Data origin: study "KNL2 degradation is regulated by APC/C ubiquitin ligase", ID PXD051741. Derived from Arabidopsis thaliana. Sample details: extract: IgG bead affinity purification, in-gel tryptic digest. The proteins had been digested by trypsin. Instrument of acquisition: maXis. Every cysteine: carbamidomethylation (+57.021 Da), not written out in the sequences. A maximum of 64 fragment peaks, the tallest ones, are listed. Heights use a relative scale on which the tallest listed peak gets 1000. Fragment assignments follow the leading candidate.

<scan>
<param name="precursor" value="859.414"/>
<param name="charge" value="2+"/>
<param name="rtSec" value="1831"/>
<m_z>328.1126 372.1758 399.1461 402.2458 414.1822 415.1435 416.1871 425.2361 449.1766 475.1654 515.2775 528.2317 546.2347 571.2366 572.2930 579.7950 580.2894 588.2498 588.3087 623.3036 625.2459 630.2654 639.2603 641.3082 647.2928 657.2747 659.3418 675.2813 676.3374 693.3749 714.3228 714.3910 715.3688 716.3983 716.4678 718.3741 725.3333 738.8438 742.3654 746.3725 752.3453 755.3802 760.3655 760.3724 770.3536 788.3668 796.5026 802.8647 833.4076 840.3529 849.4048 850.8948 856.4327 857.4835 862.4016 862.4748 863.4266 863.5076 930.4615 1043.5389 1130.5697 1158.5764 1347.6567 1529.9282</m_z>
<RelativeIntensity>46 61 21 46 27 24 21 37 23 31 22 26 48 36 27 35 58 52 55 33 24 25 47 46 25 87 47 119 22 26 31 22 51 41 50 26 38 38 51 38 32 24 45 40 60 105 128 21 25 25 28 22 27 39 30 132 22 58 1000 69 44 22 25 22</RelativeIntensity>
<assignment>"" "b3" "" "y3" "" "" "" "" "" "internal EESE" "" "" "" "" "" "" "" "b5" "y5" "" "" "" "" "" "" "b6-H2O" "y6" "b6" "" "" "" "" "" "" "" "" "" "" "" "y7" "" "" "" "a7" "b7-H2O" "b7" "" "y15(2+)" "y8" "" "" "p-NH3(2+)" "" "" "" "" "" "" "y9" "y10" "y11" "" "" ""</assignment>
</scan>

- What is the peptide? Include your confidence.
  IEESESLPSSAGEVQR
ID confidence: very high, 99%
Other possibilities: none

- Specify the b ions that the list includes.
  b3, b5, b6 and b7.

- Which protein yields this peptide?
  Protein unc-13 homolog (PATROL1, Q8RX56), residues 355 to 370; number of other genes with the same peptide: 3.

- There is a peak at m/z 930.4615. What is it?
  The identity of the m/z 930.4615 peak is y9: the last 9 residues (PSSAGEVQR), charge 1+.

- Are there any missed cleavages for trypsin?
  None were missed.